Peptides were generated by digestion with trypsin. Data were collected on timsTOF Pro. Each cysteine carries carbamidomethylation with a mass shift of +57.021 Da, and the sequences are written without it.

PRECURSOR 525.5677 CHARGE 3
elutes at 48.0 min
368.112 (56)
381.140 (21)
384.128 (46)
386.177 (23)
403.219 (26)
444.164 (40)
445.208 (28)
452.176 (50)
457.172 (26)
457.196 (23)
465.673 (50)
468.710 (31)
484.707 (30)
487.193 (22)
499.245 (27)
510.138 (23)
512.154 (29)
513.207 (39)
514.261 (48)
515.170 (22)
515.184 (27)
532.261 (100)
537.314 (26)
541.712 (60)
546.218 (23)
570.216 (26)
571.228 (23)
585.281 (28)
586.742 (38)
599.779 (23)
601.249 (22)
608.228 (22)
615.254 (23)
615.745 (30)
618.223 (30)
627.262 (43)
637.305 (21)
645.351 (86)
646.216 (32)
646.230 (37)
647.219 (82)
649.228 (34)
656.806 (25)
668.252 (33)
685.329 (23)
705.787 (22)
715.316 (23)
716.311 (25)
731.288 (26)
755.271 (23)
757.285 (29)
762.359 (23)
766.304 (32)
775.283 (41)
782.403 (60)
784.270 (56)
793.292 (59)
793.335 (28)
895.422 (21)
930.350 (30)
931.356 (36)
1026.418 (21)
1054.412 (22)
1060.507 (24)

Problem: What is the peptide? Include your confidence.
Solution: FDDHMFHIEGAQK, probability 99%

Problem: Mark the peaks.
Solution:
m/z 532.261: y5+
m/z 645.351: y6+
m/z 782.403: y7+
m/z 1060.507: y9+
m/z 656.806: y11++
m/z 515.184: b4+
m/z 646.230: b5+
m/z 793.292: b6+
m/z 930.350: b7+
m/z 465.673: b7++
m/z 586.742: b9++
m/z 615.254: b10++
m/z 514.261: y5-H2O+
m/z 775.283: b6-H2O+
m/z 513.207: b8-H2O++
m/z 705.787: b12-H2O++
m/z 487.193: a4+
m/z 384.128: int(DHM)